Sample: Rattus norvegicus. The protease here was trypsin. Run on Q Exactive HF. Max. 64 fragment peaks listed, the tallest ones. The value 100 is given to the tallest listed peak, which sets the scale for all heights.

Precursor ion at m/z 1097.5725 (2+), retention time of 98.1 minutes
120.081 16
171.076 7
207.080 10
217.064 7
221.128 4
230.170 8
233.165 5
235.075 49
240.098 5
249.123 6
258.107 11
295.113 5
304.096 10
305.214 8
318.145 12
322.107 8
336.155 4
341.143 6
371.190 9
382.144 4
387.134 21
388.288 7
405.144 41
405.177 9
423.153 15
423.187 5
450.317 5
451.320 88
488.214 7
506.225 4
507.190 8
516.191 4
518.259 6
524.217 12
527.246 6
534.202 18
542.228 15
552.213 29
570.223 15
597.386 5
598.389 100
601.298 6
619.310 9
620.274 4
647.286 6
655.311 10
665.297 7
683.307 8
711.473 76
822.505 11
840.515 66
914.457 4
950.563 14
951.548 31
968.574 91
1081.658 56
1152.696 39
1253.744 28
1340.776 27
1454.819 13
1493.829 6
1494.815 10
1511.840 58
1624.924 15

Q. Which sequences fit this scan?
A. M[Oxidation]SSTFIGNSTAIQELFK[TMTpro]
Certainty: secure, 99%

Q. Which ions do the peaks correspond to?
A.
ion	m/z
y1	451.320
y2	598.389
y3	711.473
y4	840.515
y5	968.574
y6	1081.658
y7	1152.696
y8	1253.744
y9	1340.776
y10	1454.819
y11	1511.840
y12	1624.924
b2	235.075
b3	322.107
b4	423.153
b5	570.223
b6	683.307
y4-H2O	822.505
y5-H2O	950.563
y5-NH3	951.548
y11-H2O	1493.829
y11-NH3	1494.815
b2-CH4SO	171.076
b2-H2O	217.064
b3-CH4SO	258.107
b3-H2O	304.096
b4-H2O	405.144
b5-CH4SO	506.225
b5-H2O	552.213
b6-CH4SO	619.310
b6-H2O	665.297
a2	207.080
a5	542.228
a6	655.311
int TF-CO	221.128
int TF	249.123
int STF-H2O	318.145
int STF	336.155
int IQE	371.190
int SSTF	423.187
int QELF	518.259
imm(F)	120.081
whole tag	305.214

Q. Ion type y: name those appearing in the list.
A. y1, y2, y3, y4, y5, y6, y7, y8, y9, y10, y11 and y12.